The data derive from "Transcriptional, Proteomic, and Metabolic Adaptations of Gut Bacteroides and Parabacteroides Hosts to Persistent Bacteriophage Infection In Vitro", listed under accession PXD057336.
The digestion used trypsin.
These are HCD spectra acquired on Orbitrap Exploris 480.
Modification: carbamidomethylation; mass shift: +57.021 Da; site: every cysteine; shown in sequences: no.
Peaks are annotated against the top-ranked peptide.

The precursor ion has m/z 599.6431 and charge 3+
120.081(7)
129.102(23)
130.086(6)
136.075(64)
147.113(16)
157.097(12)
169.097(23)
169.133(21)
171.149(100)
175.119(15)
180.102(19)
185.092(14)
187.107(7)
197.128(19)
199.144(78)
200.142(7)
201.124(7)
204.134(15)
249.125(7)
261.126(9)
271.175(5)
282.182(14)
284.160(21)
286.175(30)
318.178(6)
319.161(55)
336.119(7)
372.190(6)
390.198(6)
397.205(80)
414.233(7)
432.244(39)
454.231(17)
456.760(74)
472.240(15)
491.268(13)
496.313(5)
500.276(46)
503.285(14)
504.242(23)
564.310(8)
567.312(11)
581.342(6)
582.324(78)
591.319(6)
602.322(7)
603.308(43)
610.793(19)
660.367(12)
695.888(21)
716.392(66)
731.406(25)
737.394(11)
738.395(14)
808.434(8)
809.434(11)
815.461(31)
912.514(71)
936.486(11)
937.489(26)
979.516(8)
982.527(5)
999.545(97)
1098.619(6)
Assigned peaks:
147.113  y1
979.516  y8
660.367  y11²⁺
695.888  y12²⁺
731.406  y13²⁺
336.119  b3
129.102  y1-H2O
130.086  y1-NH3
602.322  y10-NH3²⁺
120.081  immonium F
136.075  immonium Y
Assignment: DGYAAVQLGFQDKKEK (0.90)
Modified residues: none | Formula: C80H125N21O26 | Cleavages seen: 5 of 15 | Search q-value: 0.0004
Another precursor seems to contribute: VVSPVLVNNEK, charge 2, m/z 599.35; its peaks: b2 199.144, b3 286.175, y3 390.198, y4 504.242, y5 603.308, y6 716.392, y7 815.461, y8 912.514, y9 999.545, y10 1098.619